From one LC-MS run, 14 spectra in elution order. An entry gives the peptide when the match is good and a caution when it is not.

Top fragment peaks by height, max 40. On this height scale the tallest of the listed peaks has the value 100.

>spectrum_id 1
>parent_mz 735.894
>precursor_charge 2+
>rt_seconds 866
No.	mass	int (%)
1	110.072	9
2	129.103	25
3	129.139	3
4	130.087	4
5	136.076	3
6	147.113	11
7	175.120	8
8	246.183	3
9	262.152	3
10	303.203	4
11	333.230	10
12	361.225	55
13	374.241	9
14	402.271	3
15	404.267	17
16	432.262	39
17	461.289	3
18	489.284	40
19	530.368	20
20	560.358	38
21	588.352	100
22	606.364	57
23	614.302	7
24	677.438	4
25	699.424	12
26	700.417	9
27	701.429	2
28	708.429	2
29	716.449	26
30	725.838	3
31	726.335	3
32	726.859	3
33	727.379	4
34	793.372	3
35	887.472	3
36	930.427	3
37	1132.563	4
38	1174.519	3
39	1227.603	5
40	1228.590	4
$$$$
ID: KIPSIHGHTMGYK selected as M+2
P(correct): 0.75
Fragment matches:
110.07: imm. H
129.10: y1-H2O
130.09: y1-NH3
136.08: imm. Y
147.11: y1
614.30: y11++
793.37: y7
930.43: y8
1227.60: y11

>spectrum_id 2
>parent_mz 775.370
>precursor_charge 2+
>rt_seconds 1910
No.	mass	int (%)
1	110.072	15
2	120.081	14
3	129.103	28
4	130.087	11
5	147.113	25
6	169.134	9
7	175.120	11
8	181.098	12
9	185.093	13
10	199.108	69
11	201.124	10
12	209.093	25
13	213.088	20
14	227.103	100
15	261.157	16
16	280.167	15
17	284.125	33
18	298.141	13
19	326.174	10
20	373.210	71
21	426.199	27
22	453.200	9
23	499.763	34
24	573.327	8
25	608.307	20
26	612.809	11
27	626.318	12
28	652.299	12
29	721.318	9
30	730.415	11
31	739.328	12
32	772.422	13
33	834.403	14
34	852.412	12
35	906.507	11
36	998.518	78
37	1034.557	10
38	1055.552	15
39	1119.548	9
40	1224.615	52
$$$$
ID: DPAFNQM(ox)AE(me)QLQK
P(correct): 0.35
Fragment matches:
120.08: imm. F
129.10: y1-H2O
130.09: y1-NH3
147.11: y1
185.09: a2
213.09: b2
284.13: b3
730.42: y6
1055.55: y9-CH4SO
1119.55: y9

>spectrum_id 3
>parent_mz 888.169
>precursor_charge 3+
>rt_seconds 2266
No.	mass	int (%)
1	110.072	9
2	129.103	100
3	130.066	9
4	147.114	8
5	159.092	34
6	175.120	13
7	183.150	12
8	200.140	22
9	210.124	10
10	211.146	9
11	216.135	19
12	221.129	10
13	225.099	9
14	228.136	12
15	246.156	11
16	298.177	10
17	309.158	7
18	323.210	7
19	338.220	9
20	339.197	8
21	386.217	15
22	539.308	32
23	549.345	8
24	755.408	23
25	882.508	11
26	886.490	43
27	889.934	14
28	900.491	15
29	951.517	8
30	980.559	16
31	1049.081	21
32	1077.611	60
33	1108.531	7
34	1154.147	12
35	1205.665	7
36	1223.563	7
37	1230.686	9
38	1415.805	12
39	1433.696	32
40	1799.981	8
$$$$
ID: not identified

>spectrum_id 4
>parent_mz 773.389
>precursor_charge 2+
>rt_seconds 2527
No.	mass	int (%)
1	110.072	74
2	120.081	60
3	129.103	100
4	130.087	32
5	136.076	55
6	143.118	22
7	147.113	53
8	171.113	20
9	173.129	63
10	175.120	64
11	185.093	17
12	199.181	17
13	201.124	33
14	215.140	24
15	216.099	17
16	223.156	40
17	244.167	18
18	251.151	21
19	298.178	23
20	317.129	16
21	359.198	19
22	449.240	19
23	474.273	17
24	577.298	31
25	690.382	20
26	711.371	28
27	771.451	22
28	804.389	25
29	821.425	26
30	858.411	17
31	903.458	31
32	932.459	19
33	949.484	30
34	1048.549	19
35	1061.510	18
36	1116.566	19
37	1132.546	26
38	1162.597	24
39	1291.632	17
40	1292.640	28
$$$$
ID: MGQLNVVTGGN(deam)GEIR
P(correct): 0.80
Fragment matches:
175.12: y1
317.13: b3
474.27: y4
804.39: y8
903.46: y9
1116.57: y11

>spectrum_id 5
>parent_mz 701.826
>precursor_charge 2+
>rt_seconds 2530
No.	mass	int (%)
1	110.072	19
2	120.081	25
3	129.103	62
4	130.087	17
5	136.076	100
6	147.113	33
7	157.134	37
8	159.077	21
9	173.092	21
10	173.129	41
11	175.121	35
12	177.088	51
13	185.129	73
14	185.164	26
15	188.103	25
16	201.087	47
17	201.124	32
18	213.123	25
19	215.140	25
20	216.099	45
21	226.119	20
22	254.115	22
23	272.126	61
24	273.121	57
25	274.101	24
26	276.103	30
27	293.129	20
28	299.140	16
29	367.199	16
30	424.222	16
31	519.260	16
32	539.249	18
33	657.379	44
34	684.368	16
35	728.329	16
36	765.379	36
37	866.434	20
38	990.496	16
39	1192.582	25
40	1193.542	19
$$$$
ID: EAALGDANADAINTG
P(correct): 0.60
Fragment matches:
159.08: y2-H2O
173.09: a2
177.09: y2
201.09: b2
254.12: b3-H2O
272.13: b3
273.12: y3-H2O
274.10: y3-NH3
367.20: b4-H2O
424.22: b5-H2O
539.25: b6-H2O

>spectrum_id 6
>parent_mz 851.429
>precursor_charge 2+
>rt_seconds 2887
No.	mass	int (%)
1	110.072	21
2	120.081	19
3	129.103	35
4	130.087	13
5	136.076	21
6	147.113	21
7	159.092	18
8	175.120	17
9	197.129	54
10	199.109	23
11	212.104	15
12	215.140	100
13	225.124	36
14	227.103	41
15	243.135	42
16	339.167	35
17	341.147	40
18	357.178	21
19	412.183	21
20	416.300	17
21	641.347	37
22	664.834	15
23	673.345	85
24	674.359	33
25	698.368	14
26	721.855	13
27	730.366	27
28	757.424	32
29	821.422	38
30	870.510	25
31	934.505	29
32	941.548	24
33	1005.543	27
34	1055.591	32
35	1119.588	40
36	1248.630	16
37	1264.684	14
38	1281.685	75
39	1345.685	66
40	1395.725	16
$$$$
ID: EINPENAIM(ox)EELRK
P(correct): 0.99
Monoisotopic mass: 1700.8403 Da
Share of listed intensity explained: 84%
Cleavages seen: 9 of 13
Fragment matches:
129.10: y1-H2O
130.09: y1-NH3
147.11: y1
199.11: internal PE-CO
212.10: internal NP
215.14: a2
225.12: b2-H2O
227.10: internal PE
243.14: b2
339.17: b3-H2O
341.15: internal NPE
357.18: b3
412.18: internal PENA
416.30: y3
641.35: y11-CH4SO++
664.83: y11-NH3++
673.35: y11++
698.37: y12-CH4SO++
721.86: y12-NH3++
730.37: y12++
757.42: y6-CH4SO
821.42: y6
870.51: y7-CH4SO
934.51: y7
941.55: y8-CH4SO
1005.54: y8
1055.59: y9-CH4SO
1119.59: y9
1248.63: y10
1281.69: y11-CH4SO
1345.69: y11
1395.73: y12-CH4SO

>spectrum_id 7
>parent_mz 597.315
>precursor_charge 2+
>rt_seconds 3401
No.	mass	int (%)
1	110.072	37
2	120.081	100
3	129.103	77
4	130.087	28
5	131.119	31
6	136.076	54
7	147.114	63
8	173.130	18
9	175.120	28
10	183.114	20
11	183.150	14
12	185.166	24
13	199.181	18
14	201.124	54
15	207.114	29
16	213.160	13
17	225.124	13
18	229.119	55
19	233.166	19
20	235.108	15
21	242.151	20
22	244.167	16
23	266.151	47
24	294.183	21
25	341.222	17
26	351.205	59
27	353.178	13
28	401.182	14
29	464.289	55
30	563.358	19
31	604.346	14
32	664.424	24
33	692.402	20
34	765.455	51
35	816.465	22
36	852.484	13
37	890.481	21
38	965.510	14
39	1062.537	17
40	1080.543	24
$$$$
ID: IDMS(-h2o)TTVLGFK
P(correct): 0.85
Monoisotopic mass: 1192.6162 Da
Share of listed intensity explained: 58%
Cleavages seen: 8 of 10
Fragment matches:
120.08: imm. F
129.10: y1-H2O
130.09: y1-NH3
147.11: y1
185.17: internal VL-CO
201.12: a2
213.16: internal VL
229.12: b2
294.18: y2
351.21: y3
464.29: y4
563.36: y5
765.46: y7
816.47: y8-H2O
965.51: y9
1062.54: y10-H2O
1080.54: y10

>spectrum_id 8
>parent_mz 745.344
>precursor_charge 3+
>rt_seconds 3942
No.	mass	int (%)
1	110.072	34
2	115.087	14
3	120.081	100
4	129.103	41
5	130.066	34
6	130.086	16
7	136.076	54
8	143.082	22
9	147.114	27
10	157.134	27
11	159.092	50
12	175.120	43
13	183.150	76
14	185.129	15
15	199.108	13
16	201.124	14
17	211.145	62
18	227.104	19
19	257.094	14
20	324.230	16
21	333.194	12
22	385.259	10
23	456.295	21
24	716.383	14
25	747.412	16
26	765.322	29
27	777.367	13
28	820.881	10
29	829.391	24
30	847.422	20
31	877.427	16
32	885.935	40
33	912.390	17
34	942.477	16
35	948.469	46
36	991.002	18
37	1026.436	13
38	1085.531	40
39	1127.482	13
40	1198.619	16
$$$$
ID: ALYNALDFAQTNFGNE(me)M(ox)ER
P(correct): 0.20
Other possibilities: ALYNALDFAQTNFGNEM(ox)E(me)R (confidence 0.20)
Fragment matches for the leading candidate:
120.08: imm. F
136.08: imm. Y
157.13: a2
175.12: y1
185.13: b2
765.32: y6
912.39: y7
1026.44: y8
1127.48: y9

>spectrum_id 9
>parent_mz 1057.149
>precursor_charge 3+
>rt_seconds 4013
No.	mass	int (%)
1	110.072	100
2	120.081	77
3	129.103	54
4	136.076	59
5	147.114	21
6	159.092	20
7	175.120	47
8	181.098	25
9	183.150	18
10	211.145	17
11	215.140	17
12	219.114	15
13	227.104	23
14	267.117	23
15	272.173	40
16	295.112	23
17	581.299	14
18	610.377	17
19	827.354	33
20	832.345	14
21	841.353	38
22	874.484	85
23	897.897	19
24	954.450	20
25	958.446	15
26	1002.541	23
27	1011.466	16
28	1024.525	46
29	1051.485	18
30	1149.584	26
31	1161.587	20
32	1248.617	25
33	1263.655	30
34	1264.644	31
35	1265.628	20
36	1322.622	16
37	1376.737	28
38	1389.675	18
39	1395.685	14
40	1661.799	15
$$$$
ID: QDSTFYHLFN(deam)GNFMAFSHGNENPLQPR
P(correct): 0.60
Other possibilities: QDSTFYHLFNGNFMAFSHGNENPLQPR selected as M+1 (confidence 0.20)
Fragment matches for the leading candidate:
110.07: imm. H
120.08: imm. F
136.08: imm. Y
175.12: y1
183.15: internal PL-CO
211.15: internal PL
219.11: internal AF
272.17: y2
581.30: y10++
610.38: y5
958.45: y17++
1024.53: y9
1051.49: p-NH3+++
1161.59: y10
1248.62: y11
1395.69: y12

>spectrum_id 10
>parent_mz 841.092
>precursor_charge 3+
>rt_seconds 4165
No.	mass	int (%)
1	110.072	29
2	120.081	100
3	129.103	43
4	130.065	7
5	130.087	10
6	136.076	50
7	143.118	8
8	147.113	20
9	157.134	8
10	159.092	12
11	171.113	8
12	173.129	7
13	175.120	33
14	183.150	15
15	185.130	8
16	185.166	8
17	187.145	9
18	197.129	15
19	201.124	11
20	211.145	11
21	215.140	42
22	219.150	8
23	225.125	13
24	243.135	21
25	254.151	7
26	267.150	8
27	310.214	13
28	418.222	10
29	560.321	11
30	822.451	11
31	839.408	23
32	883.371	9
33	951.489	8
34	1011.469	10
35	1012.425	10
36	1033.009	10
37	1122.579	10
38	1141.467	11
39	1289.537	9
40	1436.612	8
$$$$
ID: no reliable match

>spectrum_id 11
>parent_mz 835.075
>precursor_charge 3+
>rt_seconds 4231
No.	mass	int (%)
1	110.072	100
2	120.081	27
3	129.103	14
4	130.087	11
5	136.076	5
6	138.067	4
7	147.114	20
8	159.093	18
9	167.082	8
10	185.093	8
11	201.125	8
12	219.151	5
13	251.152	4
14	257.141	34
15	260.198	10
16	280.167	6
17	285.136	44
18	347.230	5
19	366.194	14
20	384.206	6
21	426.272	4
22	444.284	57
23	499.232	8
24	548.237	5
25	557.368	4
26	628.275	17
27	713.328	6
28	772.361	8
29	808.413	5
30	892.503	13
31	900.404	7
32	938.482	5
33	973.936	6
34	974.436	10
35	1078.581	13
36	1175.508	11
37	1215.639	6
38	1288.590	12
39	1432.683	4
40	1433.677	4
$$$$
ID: HFVDEP(ox)AFTDLHWGMFIP(ox)AIK
P(correct): 0.75
Fragment matches:
110.07: imm. H
120.08: imm. F
129.10: y1-H2O
130.09: y1-NH3
147.11: y1
159.09: imm. W
185.09: internal P(ox)A
251.15: internal LH
257.14: a2
260.20: y2
285.14: b2
366.19: b3-H2O
384.21: b3
426.27: y4-H2O
444.28: y4
499.23: b4
548.24: internal P(ox)AFTD
557.37: y5
628.28: b5
713.33: b12++
892.50: y8
900.40: b15++
938.48: y16++
973.94: b16++
974.44: b16++ isotope
1078.58: y9
1175.51: b10
1215.64: y10
1288.59: b11

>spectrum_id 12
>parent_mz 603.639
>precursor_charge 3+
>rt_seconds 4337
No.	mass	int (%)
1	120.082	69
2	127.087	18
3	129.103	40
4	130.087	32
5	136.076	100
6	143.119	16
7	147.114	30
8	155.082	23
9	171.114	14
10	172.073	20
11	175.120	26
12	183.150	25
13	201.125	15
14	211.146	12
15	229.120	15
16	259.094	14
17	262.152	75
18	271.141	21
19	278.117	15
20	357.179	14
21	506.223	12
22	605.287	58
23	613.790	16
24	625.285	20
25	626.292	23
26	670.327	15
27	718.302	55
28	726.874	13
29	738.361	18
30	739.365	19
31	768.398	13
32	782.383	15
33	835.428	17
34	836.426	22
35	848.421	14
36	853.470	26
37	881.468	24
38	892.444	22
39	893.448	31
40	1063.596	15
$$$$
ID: no reliable match

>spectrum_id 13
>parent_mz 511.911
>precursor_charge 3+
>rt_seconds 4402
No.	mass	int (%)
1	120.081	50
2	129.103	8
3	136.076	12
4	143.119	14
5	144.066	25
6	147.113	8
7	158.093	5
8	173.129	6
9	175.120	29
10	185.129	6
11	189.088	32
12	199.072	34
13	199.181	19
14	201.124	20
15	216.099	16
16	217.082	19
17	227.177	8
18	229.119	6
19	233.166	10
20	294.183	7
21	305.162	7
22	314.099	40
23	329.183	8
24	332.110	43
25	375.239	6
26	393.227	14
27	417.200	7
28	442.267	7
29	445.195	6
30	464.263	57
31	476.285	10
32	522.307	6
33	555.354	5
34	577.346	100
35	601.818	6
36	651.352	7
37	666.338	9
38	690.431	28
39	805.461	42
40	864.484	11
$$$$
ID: SDETIAMIEAYLR plus a sodium ion in place of a proton (+21.982 Da), site not determined
P(correct): 0.35
Fragment matches:
136.08: imm. Y
158.09: y1-NH3
175.12: y1
314.10: b3-H2O
332.11: b3
522.31: y4
601.82: y10++
666.34: y11++

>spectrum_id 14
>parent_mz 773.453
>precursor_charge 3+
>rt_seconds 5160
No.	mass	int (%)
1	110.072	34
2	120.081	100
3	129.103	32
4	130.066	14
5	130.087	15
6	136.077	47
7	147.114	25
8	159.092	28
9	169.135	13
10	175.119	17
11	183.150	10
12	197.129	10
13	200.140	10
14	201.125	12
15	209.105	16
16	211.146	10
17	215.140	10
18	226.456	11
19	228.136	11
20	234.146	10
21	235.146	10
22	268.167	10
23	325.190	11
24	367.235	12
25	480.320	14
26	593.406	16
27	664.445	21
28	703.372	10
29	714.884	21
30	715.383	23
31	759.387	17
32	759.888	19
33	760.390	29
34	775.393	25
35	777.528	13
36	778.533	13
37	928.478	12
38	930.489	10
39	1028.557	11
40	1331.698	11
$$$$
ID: IPLGVILAIPPFNYPVN(-nh3)LAVSK
P(correct): 0.20
Other possibilities: IPLGVILAIPPFN(-nh3)YPVNLAVSK (confidence 0.15)
Fragment matches for the leading candidate:
120.08: imm. F
129.10: y1-H2O
130.09: y1-NH3
136.08: imm. Y
147.11: y1
183.15: a2
211.15: b2
234.15: y2
268.17: internal PLG
367.24: internal PLGV
480.32: b5
593.41: b6
714.88: y13++
715.38: y13++ isotope
777.53: b8
1331.70: y12

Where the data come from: The sample was digested using trypsin. Fragmentation: HCD.